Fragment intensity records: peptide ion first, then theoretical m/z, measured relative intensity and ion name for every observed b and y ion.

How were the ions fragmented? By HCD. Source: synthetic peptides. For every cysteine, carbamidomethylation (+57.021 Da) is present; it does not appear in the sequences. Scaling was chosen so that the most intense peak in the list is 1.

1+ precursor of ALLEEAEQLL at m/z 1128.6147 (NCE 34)
m/z 132.102 y 0.21 id y1;
m/z 185.128 y 0.99 id b2;
m/z 245.186 y 0.14 id y2;
m/z 298.213 y 0.99 id b3;
m/z 373.245 y 0.07 id y3;
m/z 427.255 y 0.92 id b4;
m/z 502.287 y 0.02 id y4;
m/z 556.298 y 0.89 id b5;
m/z 573.324 y 0.02 id y5;
m/z 627.335 y 1.00 id b6;
m/z 702.367 y 0.02 id y6;
m/z 756.377 y 0.62 id b7;
m/z 884.436 y 0.28 id b8;
m/z 997.520 y 0.16 id b9

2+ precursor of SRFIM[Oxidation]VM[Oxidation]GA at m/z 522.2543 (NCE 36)
m/z 147.076 y 0.28 id y2;
m/z 244.140 y 0.12 id b2;
m/z 252.650 y 0.02 id b4^2;
m/z 294.112 y 0.27 id y3;
m/z 326.168 y 0.50 id b5^2;
m/z 375.702 y 0.04 id b6^2;
m/z 391.209 y 0.13 id b3;
m/z 393.180 y 0.04 id y4;
m/z 504.293 y 0.60 id b4;
m/z 651.328 y 1.00 id b5;
m/z 750.397 y 0.70 id b6;
m/z 897.432 y 0.07 id b7;
m/z 954.454 y 0.02 id b8

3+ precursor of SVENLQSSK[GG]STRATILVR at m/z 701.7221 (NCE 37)
m/z 175.119 y 0.47 id y1;
m/z 187.108 y 0.43 id b2;
m/z 274.187 y 0.05 id y2;
m/z 316.150 y 0.07 id b3;
m/z 387.271 y 0.04 id y3;
m/z 430.193 y 0.06 id b4;
m/z 500.355 y 0.04 id y4;
m/z 508.814 y 0.07 id y9^2;
m/z 543.277 y 0.06 id b5;
m/z 601.403 y 0.06 id y5;
m/z 629.883 y 0.10 id y10^2;
m/z 672.440 y 0.09 id y6;
m/z 673.399 y 0.20 id y11^2;
m/z 716.915 y 0.87 id y12^2;
m/z 780.944 y 1.00 id y13^2;
m/z 837.487 y 0.40 id y14^2;
m/z 894.508 y 0.51 id y15^2;
m/z 959.029 y 0.78 id y16^2;
m/z 965.024 y 0.06 id b17^2

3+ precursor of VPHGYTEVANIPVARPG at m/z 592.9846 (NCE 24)
m/z 173.092 y 0.01 id y2;
m/z 298.679 y 0.42 id y6^2;
m/z 355.221 y 0.02 id y7^2;
m/z 400.230 y 0.04 id y4;
m/z 442.219 y 0.03 id b8^2;
m/z 477.738 y 0.05 id b9^2;
m/z 499.299 y 0.06 id y5;
m/z 534.759 y 0.24 id b10^2;
m/z 591.301 y 0.10 id b11^2;
m/z 596.352 y 1.00 id y6;
m/z 709.436 y 0.02 id y7;
m/z 784.362 y 0.03 id b7;
m/z 823.478 y 0.03 id y8;
m/z 883.431 y 0.04 id b8;
m/z 954.468 y 0.06 id b9;
m/z 1068.511 y 0.24 id b10;
m/z 1181.595 y 0.09 id b11

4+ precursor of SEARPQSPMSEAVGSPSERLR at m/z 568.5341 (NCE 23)
m/z 217.082 y 0.22 id b2;
m/z 288.119 y 0.03 id b3;
m/z 335.169 y 0.04 id b6^2;
m/z 378.685 y 0.15 id b7^2;
m/z 422.735 y 0.04 id y7^2;
m/z 427.212 y 0.17 id b8^2;
m/z 429.893 y 0.04 id y12^3;
m/z 444.220 y 0.04 id b4;
m/z 451.246 y 0.40 id y8^2;
m/z 492.732 y 0.14 id b9^2;
m/z 500.780 y 0.41 id y9^2;
m/z 505.924 y 0.52 id y14^3;
m/z 534.935 y 0.08 id y15^3;
m/z 536.299 y 0.44 id y10^2;
m/z 541.273 y 0.01 id b5;
m/z 600.820 y 0.21 id y11^2;
m/z 609.972 y 0.05 id y17^3;
m/z 636.288 y 0.16 id b12^2;
m/z 644.336 y 0.80 id y12^2;
m/z 662.006 y 0.06 id y18^3;
m/z 669.331 y 0.07 id b6;
m/z 685.685 y 1.00 id y19^3;
m/z 709.856 y 0.16 id y13^2;
m/z 714.333 y 0.02 id b14^2;
m/z 728.699 y 0.07 id y20^3;
m/z 756.363 y 0.24 id b7;
m/z 757.849 y 0.06 id b15^2;
m/z 758.383 y 0.32 id y14^2;
m/z 801.899 y 0.06 id y15^2;
m/z 984.457 y 0.08 id b9;
m/z 1071.489 y 0.02 id b10

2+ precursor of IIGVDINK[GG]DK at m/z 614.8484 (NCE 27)
m/z 147.113 y 0.09 id y1;
m/z 227.175 y 0.30 id b2;
m/z 284.197 y 0.19 id b3;
m/z 383.265 y 0.03 id b4;
m/z 473.254 y 0.04 id y7^2;
m/z 498.292 y 0.07 id b5;
m/z 501.764 y 0.06 id y8^2;
m/z 504.278 y 0.06 id y3;
m/z 558.306 y 0.24 id y9^2;
m/z 618.321 y 0.21 id y4;
m/z 731.405 y 0.15 id y5;
m/z 846.432 y 0.49 id y6;
m/z 945.500 y 0.17 id y7;
m/z 1002.521 y 1.00 id y8;
m/z 1115.605 y 0.06 id y9

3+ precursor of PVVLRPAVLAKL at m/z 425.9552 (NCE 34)
m/z 132.102 y 0.52 id y1;
m/z 197.128 y 1.00 id b2;
m/z 260.197 y 0.84 id y2;
m/z 283.195 y 0.08 id b5^2;
m/z 296.197 y 0.17 id b3;
m/z 331.234 y 0.25 id y3;
m/z 331.721 y 0.02 id b6^2;
m/z 367.240 y 0.35 id b7^2;
m/z 409.281 y 0.03 id b4;
m/z 416.774 y 0.42 id b8^2;
m/z 434.292 y 0.06 id y8^2;
m/z 444.318 y 0.06 id y4;
m/z 473.316 y 0.11 id b9^2;
m/z 490.834 y 0.06 id y9^2;
m/z 508.834 y 0.03 id b10^2;
m/z 540.369 y 0.22 id y10^2;
m/z 543.386 y 0.01 id y5;
m/z 565.382 y 0.15 id b5;
m/z 589.903 y 0.13 id y11^2;
m/z 711.476 y 0.03 id y7;
m/z 733.472 y 0.22 id b7;
m/z 832.540 y 0.71 id b8;
m/z 867.577 y 0.04 id y8;
m/z 945.624 y 0.29 id b9;
m/z 980.661 y 0.06 id y9;
m/z 1016.661 y 0.14 id b10